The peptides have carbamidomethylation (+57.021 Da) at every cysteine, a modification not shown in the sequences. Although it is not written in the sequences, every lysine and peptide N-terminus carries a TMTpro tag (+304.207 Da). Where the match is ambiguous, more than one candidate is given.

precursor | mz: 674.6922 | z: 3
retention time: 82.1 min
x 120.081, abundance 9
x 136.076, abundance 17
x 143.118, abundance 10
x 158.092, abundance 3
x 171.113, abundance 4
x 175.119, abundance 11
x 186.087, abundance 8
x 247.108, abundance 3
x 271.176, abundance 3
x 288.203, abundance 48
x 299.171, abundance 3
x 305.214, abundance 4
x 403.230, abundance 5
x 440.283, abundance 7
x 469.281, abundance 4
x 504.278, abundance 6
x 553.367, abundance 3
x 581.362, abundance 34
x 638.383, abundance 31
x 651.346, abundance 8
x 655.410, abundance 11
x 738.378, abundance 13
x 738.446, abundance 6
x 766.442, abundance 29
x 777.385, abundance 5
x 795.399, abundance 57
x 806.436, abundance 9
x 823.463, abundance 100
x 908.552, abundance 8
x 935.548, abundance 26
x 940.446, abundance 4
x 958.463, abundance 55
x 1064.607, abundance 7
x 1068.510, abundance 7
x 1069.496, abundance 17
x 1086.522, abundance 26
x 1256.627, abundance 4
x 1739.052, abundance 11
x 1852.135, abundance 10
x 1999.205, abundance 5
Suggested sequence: YLGQGLQYGSFTDLR
Confidence in the match: confident
PTMs: only the fixed ones
Elemental formula: C86[13C]7H141N21[15N]2O27
Calculated monoisotopic mass: 2021.0543 Da
Intensity explained: 88%
Backbone bonds with an ion: 13 of 14
From protein: Protein bassoon (Bsn, O88778)
Protein positions: 2025-2039
Neutral mass: 2021.055 Da
Peak identities: 120.08 = F immonium | 136.08 = Y immonium | 143.12 = int LG-CO | 158.09 = y(1)-NH3+ | 171.11 = int LG | 175.12 = y(1)+ | 186.09 = int GQ | 271.18 = y(2)-NH3+ | 288.20 = y(2)+ | 299.17 = int LGQ | 305.21 = intact tag | 403.23 = y(3)+ | 440.28 = a(1)+ | 504.28 = y(4)+ | 553.37 = a(2)+ | 581.36 = b(2)+ | 638.38 = b(3)+ | 651.35 = y(5)+ | 738.38 = y(6)+ | 738.45 = a(4)+ | 766.44 = b(4)+ | 777.39 = y(7)-H2O+ | 795.40 = y(7)+ | 806.44 = b(5)-NH3+ | 823.46 = b(5)+ | 940.45 = y(8)-H2O+ | 958.46 = y(8)+ | 1064.61 = b(7)+ | 1068.51 = y(9)-H2O+ | 1069.50 = y(9)-NH3+ | 1086.52 = y(9)+ | 1256.63 = y(11)+

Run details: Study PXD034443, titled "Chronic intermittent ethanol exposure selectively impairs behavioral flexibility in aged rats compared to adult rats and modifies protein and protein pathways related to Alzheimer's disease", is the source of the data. Biological source: Rattus norvegicus. Sample details: material: hippocampus; time: aged (70 weeks old at start); tmt mix: ethanol gavage and water gavage rats; fraction: 10. Enzyme: trypsin. MS instrument: Q Exactive HF.